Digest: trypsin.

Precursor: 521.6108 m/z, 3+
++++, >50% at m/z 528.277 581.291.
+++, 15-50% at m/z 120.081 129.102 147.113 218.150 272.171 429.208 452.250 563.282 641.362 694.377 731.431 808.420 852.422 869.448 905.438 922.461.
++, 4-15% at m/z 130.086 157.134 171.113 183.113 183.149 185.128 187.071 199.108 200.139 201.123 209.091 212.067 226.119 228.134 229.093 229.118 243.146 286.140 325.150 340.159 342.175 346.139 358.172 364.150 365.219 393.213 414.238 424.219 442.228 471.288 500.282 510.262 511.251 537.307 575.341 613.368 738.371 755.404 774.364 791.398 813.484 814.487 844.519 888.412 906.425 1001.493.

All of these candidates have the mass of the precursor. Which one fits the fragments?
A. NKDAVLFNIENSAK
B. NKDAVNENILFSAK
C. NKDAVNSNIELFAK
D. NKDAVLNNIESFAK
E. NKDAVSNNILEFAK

NKDAVLNNIESFAK, listed as D. Looking at matched b and y ions, we get 8 for A, 7 for B, 8 for C, 16 for D and 8 for E.

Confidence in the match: 0.99
Peak assignments:
581.29	y5
528.28	b5
452.25	y4
694.38	y6
563.28	y5-H2O
129.10	y1-H2O
922.46	y8
808.42	y7
429.21	b4
641.36	b6
218.15	y2
869.45	b8
905.44	y8-NH3
147.11	y1
120.08	Imm-F
852.42	b8-NH3
201.12	y2-NH3
755.40	b7
365.22	y3
243.15	b2
228.13	LN internal
200.14	y2-H2O
346.14	ESF-H2O internal
791.40	y7-NH3
286.14	DAV internal
358.17	b3
130.09	y1-NH3
226.12	b2-NH3
511.25	b5-NH3
500.28	a5
613.37	a6
229.09	NN internal
171.11	AV internal
510.26	b5-H2O
364.15	ESF internal
183.11	y3²⁺
342.18	LNN internal
340.16	b3-H2O
414.24	KDAV internal
187.07	DA internal
738.37	b7-NH3